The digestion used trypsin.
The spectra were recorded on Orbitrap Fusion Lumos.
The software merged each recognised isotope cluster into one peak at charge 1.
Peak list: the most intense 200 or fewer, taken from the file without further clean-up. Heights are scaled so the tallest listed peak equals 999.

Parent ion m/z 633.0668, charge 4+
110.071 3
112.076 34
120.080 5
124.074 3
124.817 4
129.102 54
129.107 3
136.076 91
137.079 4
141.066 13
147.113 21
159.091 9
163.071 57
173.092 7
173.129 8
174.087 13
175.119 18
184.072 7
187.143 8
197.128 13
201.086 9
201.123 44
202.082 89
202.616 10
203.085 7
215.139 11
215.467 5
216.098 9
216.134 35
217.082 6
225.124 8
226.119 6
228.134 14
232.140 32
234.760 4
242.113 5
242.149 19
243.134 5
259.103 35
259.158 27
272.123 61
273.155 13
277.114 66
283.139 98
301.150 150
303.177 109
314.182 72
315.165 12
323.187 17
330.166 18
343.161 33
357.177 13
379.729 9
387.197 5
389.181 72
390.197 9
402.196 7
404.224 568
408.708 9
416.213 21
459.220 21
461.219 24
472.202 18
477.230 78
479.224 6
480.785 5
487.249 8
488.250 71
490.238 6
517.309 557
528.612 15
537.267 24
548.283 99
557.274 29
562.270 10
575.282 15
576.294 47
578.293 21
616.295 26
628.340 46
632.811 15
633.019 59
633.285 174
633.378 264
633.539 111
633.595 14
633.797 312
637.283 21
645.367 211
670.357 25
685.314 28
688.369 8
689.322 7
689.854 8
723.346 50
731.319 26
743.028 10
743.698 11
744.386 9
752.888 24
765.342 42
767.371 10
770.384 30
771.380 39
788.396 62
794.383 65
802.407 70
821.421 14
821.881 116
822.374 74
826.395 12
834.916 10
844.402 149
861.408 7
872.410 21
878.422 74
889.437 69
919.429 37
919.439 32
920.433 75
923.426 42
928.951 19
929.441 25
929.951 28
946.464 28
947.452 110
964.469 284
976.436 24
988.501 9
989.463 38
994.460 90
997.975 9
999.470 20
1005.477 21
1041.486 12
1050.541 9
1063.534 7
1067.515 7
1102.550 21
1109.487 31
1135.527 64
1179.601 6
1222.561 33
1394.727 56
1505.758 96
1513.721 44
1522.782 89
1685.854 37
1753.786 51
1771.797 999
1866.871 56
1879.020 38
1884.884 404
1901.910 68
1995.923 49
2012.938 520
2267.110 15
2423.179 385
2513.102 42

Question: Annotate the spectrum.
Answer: 175.119 is y1 +R, 232.140 is y2 +G, 303.177 is y3 +A, 404.224 is y4 +T, 202.616 is y4^2, 517.309 is y5 +I, 259.158 is y5^2, 645.367 is y6 +Q, 323.187 is y6^2, 379.729 is y7^2 +L, 1179.601 is y10 +YEE, 1394.727 is y12 +SK, 1522.782 is y13 +Q, 1685.854 is y14 +Y, 216.134 is b2 +SK, 416.213 is b4 +AE, 487.249 is b5 +A, 616.295 is b6 +E, 731.319 is b7 +S(fo), 844.402 is b8 +L, 1135.527 is b10 +YQ, 1222.561 is b11 +S, 1513.721 is b13 +KY, 821.881 is b14^2 +E, 1771.797 is b15 +E, 1884.884 is b16 +L, 2012.938 is b17 +Q, 743.028 is b19^3 +IT, 387.197 is y4-17, 628.340 is y6-17, 314.182 is y6-18^2, 1505.758 is y13-17, 752.888 is y13-18^2, 834.916 is y14-17^2, 826.395 is b8-18, 989.463 is b9-18, 1753.786 is b15-18, 1866.871 is b16-18, 1995.923 is b17-17, 997.975 is b17-18^2, 173.092 is internal TA, 187.143 is internal IT-28, 197.128 is internal IT-18, 201.086 is internal AE, 215.139 is internal IT, 216.098 is internal QS, 225.124 is internal EL-18, 242.149 is internal LQ, 243.134 is internal EL, 272.123 is internal AEA, 136.076 is Y immonium, 137.079 is Y immonium+i

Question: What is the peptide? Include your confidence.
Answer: SKAEAES(fo)LYQSKYEELQITAGR, 85%; or something unlisted, 15%

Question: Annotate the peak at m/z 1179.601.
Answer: The peak at m/z 1179.601 is the ion y10, which here means the last 10 residues (YEELQITAGR), charge 1+.

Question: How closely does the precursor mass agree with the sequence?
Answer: The error is -0.5 ppm, given a calculated m/z of 633.0671.